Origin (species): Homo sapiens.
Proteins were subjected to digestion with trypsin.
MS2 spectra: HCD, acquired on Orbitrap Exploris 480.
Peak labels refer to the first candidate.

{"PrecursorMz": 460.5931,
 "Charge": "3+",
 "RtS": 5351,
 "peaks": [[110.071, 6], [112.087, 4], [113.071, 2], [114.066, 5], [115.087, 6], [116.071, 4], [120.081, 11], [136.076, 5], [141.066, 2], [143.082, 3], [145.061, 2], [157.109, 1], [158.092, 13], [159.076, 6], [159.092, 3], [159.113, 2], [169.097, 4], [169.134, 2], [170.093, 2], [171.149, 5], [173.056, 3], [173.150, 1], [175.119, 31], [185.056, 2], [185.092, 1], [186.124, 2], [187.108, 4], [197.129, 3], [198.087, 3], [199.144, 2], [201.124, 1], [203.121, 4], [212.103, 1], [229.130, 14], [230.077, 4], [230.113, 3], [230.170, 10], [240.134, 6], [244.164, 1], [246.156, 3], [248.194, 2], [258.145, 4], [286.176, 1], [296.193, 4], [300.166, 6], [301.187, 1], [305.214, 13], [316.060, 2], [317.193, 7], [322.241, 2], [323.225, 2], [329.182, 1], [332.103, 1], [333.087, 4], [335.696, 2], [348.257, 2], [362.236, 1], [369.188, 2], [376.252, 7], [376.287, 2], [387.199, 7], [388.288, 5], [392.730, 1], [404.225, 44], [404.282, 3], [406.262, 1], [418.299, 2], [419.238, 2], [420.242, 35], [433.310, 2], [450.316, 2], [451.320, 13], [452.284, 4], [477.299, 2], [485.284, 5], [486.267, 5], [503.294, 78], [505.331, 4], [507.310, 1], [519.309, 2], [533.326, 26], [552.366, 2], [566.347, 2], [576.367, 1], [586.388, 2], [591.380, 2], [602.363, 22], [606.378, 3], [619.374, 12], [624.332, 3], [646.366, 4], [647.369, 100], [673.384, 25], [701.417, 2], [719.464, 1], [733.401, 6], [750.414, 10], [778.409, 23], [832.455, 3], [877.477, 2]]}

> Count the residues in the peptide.
10 residues long.

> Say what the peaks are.
175.119: y1 +R, 246.156: y2 +A, 317.193: y3 +A, 404.225: y4 +S, 503.294: y5 +V, 602.363: y6 +V, 733.401: y7 +M, 420.242: b1 +[+304.2071]-D, 533.326: b2 +L, 647.369: b3 +N, 778.409: b4 +M, 877.477: b5 +V, 157.109: y1-H2O, 158.092: y1-NH3, 229.130: y2-NH3, 300.166: y3-NH3, 387.199: y4-NH3, 485.284: y5-H2O, 486.267: y5-NH3, 505.331: a2, 619.374: a3, 750.414: a4, 115.087: int AA-CO, 141.066: int SA-H2O, 143.082: int AA, 159.076: int SA, 159.113: int VS-CO, 169.097: int VS-H2O, 171.149: int VV-CO, 187.108: int VS, 199.144: int VV, 212.103: int SAA-H2O, 230.113: int SAA, 240.134: int VSA-H2O, 258.145: int VSA, 286.176: int VVS, 329.182: int VSAA, 112.087: R-NH3 immonium, 305.214: whole tag

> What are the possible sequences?
[+304.2071]-DLNMVVSAAR
Confidence in the match: very strong
Other possibilities: -

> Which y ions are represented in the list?
y1, y2, y3, y4, y5, y6 and y7.

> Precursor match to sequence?
The theoretical value, m/z 460.5927, yields a relative error of +0.8 ppm.